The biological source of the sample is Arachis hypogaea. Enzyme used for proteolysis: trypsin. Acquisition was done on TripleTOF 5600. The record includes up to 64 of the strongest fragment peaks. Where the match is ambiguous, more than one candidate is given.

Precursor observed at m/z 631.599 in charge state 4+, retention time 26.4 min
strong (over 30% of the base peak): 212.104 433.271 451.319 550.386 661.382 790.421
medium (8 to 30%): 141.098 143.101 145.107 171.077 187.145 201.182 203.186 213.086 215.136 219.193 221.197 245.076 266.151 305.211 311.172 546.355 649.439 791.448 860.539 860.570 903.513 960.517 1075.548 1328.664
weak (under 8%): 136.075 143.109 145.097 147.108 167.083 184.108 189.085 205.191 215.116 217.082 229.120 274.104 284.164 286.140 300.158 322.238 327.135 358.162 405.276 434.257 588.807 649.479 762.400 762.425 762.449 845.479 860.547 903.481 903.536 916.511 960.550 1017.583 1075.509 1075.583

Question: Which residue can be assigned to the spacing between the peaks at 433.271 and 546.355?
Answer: A residue mass of 113.084, that of leucine or isoleucine (L/I), matches the observed gap of 113.084.

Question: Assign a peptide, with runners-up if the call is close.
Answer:
  (itraq8)-QLDELGDTSTLADPNVVK(itraq8): secure, 99%

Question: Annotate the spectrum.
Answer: y1 at 451.319, y2 at 550.386, y5 at 860.547, b1 at 433.271, b2 at 546.355, b3 at 661.382, b4 at 790.421, b5 at 903.513, b6 at 960.517, b7 at 1075.548, a1 at 405.276, a4 at 762.425, internal-TS-H2O at 171.077, internal-PN-CO at 184.108, internal-TS at 189.085, internal-PN at 212.104, internal-DP at 213.086, internal-DT at 217.082, internal-LD at 229.120, internal-DE at 245.076, internal-GDT at 274.104, internal-LGD at 286.140, internal-ELG at 300.158, internal-PNV at 311.172, internal-LDE at 358.162, cleaved tag at 305.211